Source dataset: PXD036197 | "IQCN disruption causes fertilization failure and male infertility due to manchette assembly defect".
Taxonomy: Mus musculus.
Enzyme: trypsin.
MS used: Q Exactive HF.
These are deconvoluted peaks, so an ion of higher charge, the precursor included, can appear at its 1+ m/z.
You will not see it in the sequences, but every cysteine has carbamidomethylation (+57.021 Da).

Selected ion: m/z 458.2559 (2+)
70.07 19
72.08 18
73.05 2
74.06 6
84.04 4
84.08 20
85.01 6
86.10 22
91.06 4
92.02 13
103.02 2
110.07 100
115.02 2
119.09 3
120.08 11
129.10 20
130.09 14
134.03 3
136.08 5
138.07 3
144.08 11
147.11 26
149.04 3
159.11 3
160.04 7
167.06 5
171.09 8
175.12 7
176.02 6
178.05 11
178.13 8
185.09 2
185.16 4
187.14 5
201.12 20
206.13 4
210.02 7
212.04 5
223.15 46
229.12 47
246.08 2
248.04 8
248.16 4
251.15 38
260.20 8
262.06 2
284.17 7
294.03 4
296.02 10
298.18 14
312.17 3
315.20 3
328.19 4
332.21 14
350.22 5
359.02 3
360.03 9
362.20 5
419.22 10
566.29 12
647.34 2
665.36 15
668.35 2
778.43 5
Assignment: HLQNYLK - 0.85
Chemical formula: C42H66N12O11; Bond coverage: 3 of 6; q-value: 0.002; From protein: Cell growth regulator with EF hand domain protein 1 (Cgref1, Q8R1U2)
Fragment matches: 84.04 immonium Q-NH3, 84.08 immonium K-NH3, 86.10 immonium L/I, 110.07 immonium H, 129.10 y1-H2O, 130.09 y1-NH3, 136.08 immonium Y, 147.11 y1, 223.15 a2, 251.15 b2, 260.20 y2, 665.36 y5